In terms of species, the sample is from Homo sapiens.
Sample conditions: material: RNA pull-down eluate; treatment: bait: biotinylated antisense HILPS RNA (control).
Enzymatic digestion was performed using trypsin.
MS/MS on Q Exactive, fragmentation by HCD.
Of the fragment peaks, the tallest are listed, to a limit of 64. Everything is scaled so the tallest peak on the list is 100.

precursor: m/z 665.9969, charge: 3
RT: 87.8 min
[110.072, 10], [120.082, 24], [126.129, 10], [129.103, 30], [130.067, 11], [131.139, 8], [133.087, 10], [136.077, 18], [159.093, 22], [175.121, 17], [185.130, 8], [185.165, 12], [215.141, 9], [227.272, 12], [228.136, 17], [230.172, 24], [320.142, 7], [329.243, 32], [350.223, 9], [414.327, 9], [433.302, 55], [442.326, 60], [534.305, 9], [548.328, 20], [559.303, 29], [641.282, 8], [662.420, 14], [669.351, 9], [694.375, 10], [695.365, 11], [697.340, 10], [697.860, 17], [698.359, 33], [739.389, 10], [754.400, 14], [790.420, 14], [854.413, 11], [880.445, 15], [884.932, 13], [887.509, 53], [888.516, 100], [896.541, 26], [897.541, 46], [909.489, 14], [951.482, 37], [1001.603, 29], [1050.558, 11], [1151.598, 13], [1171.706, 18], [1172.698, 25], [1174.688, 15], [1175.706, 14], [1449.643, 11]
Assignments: 136.08 is immonium Y, 159.09 is immonium W, 175.12 is y1, 641.28 is b8-H2O, 669.35 is y10 2+, 694.38 is y5, 697.86 is y11 2+, 754.40 is y12 2+, 880.45 is y6, 951.48 is y7, 1050.56 is y8, 1151.60 is y9
Best hit: DGSGTALGWTVAWKNNYR (0.99)
Chemical formula: C89H130N26O27; Bond coverage: 9 of 17; From protein: Streptavidin (P22629); Neutral mass: 1994.969 Da; Order not fixed by the main ion series: D1-A6, K14-Y17